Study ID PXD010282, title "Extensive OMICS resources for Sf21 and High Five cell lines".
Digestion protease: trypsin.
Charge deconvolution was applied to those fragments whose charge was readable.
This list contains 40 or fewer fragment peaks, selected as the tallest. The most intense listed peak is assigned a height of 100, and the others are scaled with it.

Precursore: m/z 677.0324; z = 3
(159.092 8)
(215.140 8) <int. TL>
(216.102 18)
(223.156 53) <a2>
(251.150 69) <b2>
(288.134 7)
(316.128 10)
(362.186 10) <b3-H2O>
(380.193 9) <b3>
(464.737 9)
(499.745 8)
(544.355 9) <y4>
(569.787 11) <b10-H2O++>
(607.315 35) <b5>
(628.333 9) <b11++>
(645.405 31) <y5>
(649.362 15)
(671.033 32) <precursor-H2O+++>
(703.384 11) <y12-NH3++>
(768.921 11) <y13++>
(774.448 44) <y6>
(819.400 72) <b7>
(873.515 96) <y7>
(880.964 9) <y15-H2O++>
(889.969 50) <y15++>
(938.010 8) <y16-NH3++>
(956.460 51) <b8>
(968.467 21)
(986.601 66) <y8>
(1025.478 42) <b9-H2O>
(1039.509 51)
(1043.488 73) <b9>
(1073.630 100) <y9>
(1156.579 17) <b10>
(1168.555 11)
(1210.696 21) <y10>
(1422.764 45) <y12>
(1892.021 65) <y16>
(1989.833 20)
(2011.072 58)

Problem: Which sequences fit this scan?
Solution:
* HLEINPDHSIVETLRQK, probability 0.99

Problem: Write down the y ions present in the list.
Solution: y4, y5, y6, y7, y8, y9, y10, y12, y13, y15 and y16.

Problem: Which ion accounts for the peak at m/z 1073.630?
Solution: At m/z 1073.630: y9, corresponding to the last 9 residues (SIVETLRQK), charge 1+.